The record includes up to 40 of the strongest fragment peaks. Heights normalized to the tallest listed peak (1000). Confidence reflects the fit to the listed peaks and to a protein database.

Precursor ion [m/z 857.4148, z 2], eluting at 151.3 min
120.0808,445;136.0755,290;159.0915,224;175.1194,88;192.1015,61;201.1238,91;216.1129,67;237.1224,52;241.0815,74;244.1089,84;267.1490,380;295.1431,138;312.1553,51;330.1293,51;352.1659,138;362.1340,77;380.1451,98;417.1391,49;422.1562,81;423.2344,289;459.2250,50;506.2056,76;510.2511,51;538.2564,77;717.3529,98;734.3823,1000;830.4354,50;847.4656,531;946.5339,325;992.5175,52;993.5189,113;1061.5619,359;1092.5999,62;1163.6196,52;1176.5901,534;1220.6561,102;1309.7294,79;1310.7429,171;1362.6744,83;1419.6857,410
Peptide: FFGWDDVLPVDFTR 99%
Formula: C83H112N18O22; Intensity explained: 71%; Cleavages seen: 9 of 13; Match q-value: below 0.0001; From protein: Protein flightless-1 homolog,Protein flightless-1 (MEDL_56595, A0A8S3ULR6); Taxon: Mytilus edulis; Residues whose order the peaks leave open: W4-D5, P9-V10, F12-T13
What each peak is:
ion	m/z
Imm-F	120.0808
Imm-W	159.0915
y1+	175.1194
int(GW-CO)	216.1129
int(GW)	244.1089
a2+	267.1490
b2+	295.1431
int(PVD)	312.1553
int(DDV)	330.1293
b3+	352.1659
int(WDD)	417.1391
y3+	423.2344
int(PVDF)	459.2250
int(FGWD)	506.2056
y4+	538.2564
y6-NH3+	717.3529
y6+	734.3823
y7-NH3+	830.4354
y7+	847.4656
y8+	946.5339
y9+	1061.5619
y11+	1362.6744
y12+	1419.6857

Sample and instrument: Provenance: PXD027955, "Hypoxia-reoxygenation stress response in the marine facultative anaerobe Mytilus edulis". The sample originates from Mytilus edulis. The sample: material: digestive gland mitochondria; extract: phosphoprotein enrichment; treatment: hypoxia-reoxygenation (10 min anoxia, 15 min reoxygenation). Digestion of the proteins employed trypsin. What were the spectra measured on? Q Exactive.